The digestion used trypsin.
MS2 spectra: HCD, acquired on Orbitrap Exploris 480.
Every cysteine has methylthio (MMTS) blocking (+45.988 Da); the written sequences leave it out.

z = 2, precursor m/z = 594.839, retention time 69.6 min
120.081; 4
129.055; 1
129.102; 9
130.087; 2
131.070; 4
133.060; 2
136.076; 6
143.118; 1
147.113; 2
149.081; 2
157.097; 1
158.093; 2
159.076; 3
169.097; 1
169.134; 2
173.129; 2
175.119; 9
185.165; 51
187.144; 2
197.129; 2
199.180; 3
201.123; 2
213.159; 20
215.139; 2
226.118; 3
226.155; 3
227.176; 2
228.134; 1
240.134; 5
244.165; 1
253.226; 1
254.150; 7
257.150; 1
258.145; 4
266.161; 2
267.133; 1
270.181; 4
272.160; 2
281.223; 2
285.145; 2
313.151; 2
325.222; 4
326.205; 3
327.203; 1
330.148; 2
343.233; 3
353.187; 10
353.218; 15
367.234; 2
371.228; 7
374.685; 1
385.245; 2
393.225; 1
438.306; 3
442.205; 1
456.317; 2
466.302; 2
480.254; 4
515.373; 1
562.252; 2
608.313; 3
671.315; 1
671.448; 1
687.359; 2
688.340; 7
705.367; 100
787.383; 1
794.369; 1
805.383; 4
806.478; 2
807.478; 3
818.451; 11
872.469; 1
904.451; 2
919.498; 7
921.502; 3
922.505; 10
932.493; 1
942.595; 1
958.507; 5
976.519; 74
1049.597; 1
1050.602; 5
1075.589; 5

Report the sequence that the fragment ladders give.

Converting the precursor at m/z 594.839 (2+) to neutral mass gives 1187.663 Da.

With water plus a proton (19.018) as the starting point, the y ladder from the C-terminus reads:
y1 175.119: +156.101 = R
y3 393.225: +218.106 = possibly A + F (order not shown)
y4 480.254: +87.029 = S
y5 608.313: +128.059 = Q
y6 705.367: +97.054 = P
y7 818.451: +113.084 = L/I
y8 919.498: +101.047 = T
y9 976.519: +57.021 = G
y10 1075.589: +99.070 = V
MH+ - last y ion: 113.08 = L/I

The b series is read from the N-terminus and starts from a proton (1.007):
b2 213.159: +212.152 = possibly L/I + V (order not shown)
b3 270.181: +57.022 = G
b4 371.228: +101.047 = T

Putting the steps together: LVGTLPQS[gap 218.106]R. This is not a full sequence. Leu and Ile weigh the same, so both are written L.

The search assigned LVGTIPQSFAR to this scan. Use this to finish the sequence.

218.106 = FA (calculated 218.106)
The whole peptide comes to 1187.666 Da, against 1187.663 measured.

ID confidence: almost certain
Matched peaks: imm. F = 120.08; internal-VG-CO = 129.10; internal-VG = 157.10; y1-NH3+ = 158.09; internal-GT = 159.08; y1+ = 175.12; a2+ = 185.17; internal-TI-CO = 187.14; internal-TI-H2O = 197.13; b2+ = 213.16; internal-TI = 215.14; internal-PQ = 226.12; internal-VGT-H2O = 240.13; internal-GTI-H2O = 254.15; internal-VGT = 258.15; b3+ = 270.18; internal-GTI = 272.16; internal-PQS = 313.15; a4+ = 343.23; y6++ = 353.19; b4-H2O+ = 353.22; b4+ = 371.23; y3+ = 393.23; b5-H2O+ = 466.30; y4+ = 480.25; y5+ = 608.31; y6-H2O+ = 687.36; y6-NH3+ = 688.34; y6+ = 705.37; y7+ = 818.45; y8+ = 919.50; y9-H2O+ = 958.51; y9+ = 976.52; y10+ = 1075.59